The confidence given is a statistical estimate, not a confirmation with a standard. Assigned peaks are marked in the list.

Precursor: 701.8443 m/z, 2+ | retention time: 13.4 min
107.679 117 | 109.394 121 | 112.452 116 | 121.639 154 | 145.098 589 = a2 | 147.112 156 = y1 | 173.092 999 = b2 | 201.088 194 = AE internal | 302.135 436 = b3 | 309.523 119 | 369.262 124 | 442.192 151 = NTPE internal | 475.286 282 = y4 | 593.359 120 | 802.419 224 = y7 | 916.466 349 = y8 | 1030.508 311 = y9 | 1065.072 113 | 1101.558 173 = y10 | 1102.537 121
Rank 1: TAEANNTPESQIK
Reliability: near certain
Close rivals: none
PTMs: none
Elemental formula: C57H95N17O24
Calculated monoisotopic mass: 1401.6736 Da
From protein: Eukaryotic translation initiation factor 2 subunit alpha (ASPBRDRAFT_38217, A0A1L9UW80)
Protein's organism: Aspergillus brasiliensis
Precursor neutral mass: 1401.674 Da
Order not shown by the fragments: T1-A2, T7-E9, S10-I12

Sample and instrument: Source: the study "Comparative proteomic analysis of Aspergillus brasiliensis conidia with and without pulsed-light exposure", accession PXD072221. Species of origin: Aspergillus brasiliensis CBS 101740. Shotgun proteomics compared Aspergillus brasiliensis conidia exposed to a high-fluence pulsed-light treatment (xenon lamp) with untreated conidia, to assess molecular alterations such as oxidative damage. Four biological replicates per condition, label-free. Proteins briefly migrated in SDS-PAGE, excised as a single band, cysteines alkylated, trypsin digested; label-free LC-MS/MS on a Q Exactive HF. Experimental condition: strain: CBS 101740; material: conidia; treatment: untreated control; dose: 0 J/cm2. The protease used was trypsin. The instrument used was Q Exactive HF.